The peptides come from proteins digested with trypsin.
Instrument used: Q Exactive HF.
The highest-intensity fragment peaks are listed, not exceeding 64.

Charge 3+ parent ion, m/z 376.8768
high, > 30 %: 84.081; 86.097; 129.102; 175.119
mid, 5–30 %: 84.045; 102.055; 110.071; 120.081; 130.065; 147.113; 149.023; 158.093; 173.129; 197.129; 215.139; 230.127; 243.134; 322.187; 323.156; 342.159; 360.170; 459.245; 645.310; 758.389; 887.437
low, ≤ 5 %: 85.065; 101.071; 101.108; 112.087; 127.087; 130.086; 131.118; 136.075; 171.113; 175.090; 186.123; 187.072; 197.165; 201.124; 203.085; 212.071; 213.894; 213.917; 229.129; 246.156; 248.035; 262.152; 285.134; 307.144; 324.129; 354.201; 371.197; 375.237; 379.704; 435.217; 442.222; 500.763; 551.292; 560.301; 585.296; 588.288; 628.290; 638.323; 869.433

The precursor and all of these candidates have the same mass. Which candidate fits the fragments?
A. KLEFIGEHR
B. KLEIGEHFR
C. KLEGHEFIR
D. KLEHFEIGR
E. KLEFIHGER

Answer: B, KLEIGEHFR. Matched b and y ions by option: 5 for A, 11 for B, 5 for C, 5 for D and 5 for E.

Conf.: almost certain
Ion assignments: 84.08 imm K-NH3 | 86.10 imm L/I | 175.12 y1 | 645.31 y5 | 215.14 int. LE-CO | 110.07 imm H | 322.19 y2 | 459.25 y3 | 758.39 y6 | 230.13 y3++ | 243.13 int. LE | 102.06 imm E | 120.08 imm F | 84.05 imm E-H2O | 158.09 y1-NH3 | 323.16 y5++ | 887.44 y7 | 435.22 y7-H2O++ | 112.09 imm R-NH3 | 628.29 y5-NH3 | 588.29 y4 | 371.20 prec-NH3+++ | 285.13 int. HF | 379.70 y6++ | 187.07 int. GE | 324.13 int. GEH | 869.43 y7-H2O | 171.11 int. IG | 442.22 y3-NH3 | 354.20 b3-NH3 | 500.76 y8++ | 101.11 a1